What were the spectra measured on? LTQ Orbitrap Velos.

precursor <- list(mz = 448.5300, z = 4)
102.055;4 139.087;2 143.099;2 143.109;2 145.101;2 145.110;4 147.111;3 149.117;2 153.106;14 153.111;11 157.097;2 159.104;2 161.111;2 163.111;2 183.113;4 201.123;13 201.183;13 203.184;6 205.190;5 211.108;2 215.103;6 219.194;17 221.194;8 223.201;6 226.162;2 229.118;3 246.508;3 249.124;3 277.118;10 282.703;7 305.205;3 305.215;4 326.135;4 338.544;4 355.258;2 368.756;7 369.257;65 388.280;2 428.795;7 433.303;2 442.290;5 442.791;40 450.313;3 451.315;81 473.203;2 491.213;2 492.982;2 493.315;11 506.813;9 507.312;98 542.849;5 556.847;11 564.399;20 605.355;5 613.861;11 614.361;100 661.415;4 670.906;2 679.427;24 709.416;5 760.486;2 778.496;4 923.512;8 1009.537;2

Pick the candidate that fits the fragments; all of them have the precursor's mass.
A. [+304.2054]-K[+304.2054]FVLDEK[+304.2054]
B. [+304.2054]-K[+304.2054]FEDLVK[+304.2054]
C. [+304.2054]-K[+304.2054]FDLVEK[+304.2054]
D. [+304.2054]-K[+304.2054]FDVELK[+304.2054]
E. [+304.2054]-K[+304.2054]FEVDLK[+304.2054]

E = [+304.2054]-K[+304.2054]FEVDLK[+304.2054]. Compare the matched b and y ions: 5 for A, 7 for B, 7 for C, 8 for D and 12 for E.

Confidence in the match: near certain
Annotation: 102.055 -> immonium E, 201.123 -> internal-EV-28, 211.108 -> internal-EV-18, 215.103 -> internal-VD, 226.162 -> y1^2+, 229.118 -> internal-EV, 249.124 -> internal-FE-28, 277.118 -> internal-FE, 282.703 -> y2^2+, 305.215 -> intact tag, 369.257 -> b1^2+, 433.303 -> y1-18, 442.791 -> b2^2+, 451.315 -> y1, 491.213 -> internal-FEVD, 507.312 -> b3^2+, 556.847 -> b4^2+, 564.399 -> y2, 605.355 -> b5-18^2+, 614.361 -> b5^2+, 661.415 -> y3-18, 670.906 -> b6^2+, 679.427 -> y3, 760.486 -> y4-18, 778.496 -> y4